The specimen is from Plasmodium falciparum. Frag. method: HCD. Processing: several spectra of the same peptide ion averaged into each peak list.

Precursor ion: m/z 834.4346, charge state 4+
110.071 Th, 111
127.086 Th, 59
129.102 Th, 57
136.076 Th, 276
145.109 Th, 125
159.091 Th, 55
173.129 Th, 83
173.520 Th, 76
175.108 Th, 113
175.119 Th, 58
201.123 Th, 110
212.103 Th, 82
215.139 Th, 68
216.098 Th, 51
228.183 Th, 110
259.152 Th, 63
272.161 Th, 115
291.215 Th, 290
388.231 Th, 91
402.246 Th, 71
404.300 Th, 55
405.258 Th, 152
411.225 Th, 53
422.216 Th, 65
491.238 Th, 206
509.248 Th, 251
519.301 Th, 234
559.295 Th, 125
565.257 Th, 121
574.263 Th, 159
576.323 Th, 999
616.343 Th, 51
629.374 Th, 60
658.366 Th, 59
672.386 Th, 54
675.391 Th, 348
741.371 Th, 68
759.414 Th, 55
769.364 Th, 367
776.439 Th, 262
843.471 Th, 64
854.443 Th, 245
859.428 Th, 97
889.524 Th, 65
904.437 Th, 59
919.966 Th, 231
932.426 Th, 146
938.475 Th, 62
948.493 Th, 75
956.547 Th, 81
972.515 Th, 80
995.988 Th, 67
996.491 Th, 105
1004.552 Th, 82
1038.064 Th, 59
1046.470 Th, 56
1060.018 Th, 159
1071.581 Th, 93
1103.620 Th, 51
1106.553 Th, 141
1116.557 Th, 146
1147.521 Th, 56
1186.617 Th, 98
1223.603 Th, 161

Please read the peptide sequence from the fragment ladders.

From precursor m/z 834.4346 and charge 4+, the neutral mass comes to 3333.709 Da.

y series, C-terminal residue first, counted from water plus a proton (19.018):
y1 291.215: +272.197 = K(+144.10)
y2 405.258: +114.043 = N
y3 519.301: +114.043 = N
y4 576.323: +57.022 = G
y5 675.391: +99.068 = V
y6 776.439: +101.048 = T
y7 889.524: +113.085 = L/I
y8 1004.552: +115.028 = D
y9 1103.620: +99.068 = V
Final y -> MH+: 2231.10 = an open gap

b series, N-terminal end first, starting from the mass of a proton (1.007):
b1 259.152: +258.145 = N with the terminal +144.10
b2 422.216: +163.064 = Y
b3 509.248: +87.032 = S
b5 769.364: +260.116 = tentatively L/I + M(+15.99), or P + Y, order unknown
b6 932.426: +163.062 = Y
b7 1046.470: +114.044 = N
b8 1147.521: +101.051 = T

Between the cleavages of b 1147.521 and y 1103.620, by the precursor mass: 1084.58 = an open gap

So far the sequence reads [iTRAQ4plex]-NYS<gap 260.116>YNT<gap 1084.58>VDLTVGNNK[iTRAQ4plex], with masses in place of the unread parts. Any L could be I.

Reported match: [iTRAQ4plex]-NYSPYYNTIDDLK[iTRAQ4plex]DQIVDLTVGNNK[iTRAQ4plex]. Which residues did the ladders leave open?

- PY: calculated 260.116, observed 260.116
- IDDLK[iTRAQ4plex]DQI: calculated 1084.589, observed 1084.58
Calculated mass 3333.709 Da; observed 3333.709 Da.

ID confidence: 0.99
Peak identities: 291.22 (y1 +K[iTRAQ4plex]) | 405.26 (y2 +N) | 519.30 (y3 +N) | 576.32 (y4 +G) | 675.39 (y5 +V) | 776.44 (y6 +T) | 889.52 (y7 +L) | 1004.55 (y8 +D) | 1103.62 (y9 +V) | 1038.06 (y16^2) | 259.15 (b1 +[iTRAQ4plex]-N) | 422.22 (b2 +Y) | 509.25 (b3 +S) | 769.36 (b5 +PY) | 932.43 (b6 +Y) | 1046.47 (b7 +N) | 1147.52 (b8 +T) | 938.48 (b13^2) | 995.99 (b14^2 +D) | 1060.02 (b15^2 +Q) | 1116.56 (b16^2 +I) | 1223.60 (b18^2 +VD) | 388.23 (y2-17) | 559.30 (y4-17) | 658.37 (y5-17) | 759.41 (y6-17) | 491.24 (b3-18) | 741.37 (a5) | 904.44 (a6) | 173.13 (internal-TV-28) | 201.12 (internal-TV) | 215.14 (internal-TI) | 216.10 (internal-NT) | 616.34 (internal-DDLK[iTRAQ4plex]) | 629.37 (internal-LK[iTRAQ4plex]DQ) | 136.08 (imm. Y) | 145.11 (cleaved tag) | 996.49 (b14^2 M+1)